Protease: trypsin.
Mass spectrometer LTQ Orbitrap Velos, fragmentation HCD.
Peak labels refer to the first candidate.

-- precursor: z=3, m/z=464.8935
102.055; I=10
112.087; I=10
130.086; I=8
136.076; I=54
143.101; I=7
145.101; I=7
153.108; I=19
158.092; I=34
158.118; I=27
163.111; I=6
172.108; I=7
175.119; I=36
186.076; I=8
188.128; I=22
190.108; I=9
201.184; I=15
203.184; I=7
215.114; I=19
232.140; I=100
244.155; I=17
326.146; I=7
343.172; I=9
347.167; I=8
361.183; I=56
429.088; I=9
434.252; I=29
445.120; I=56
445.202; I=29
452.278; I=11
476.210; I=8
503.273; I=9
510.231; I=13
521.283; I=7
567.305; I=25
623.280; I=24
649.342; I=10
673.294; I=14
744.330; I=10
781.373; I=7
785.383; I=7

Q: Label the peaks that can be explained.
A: 175.119 is y1 +R | 232.140 is y2 +G | 347.167 is y3 +D | 510.231 is y4 +Y | 673.294 is y5 +Y | 744.330 is y6 +A | 434.252 is b1 +[+304.2054]-E | 521.283 is b2 +S | 649.342 is b3 +Q | 158.092 is y1-NH3 | 215.114 is y2-NH3 | 503.273 is b2-H2O | 102.055 is imm. E | 112.087 is imm. R-NH3 | 136.076 is imm. Y

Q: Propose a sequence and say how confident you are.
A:
1. [+304.2054]-ESQAYYDGR 99%

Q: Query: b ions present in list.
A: b1, b2 and b3.

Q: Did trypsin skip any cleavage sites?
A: No site was missed.

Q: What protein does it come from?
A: Major prion protein (Prnp, P13852, Rattus norvegicus), residues 221 to 229.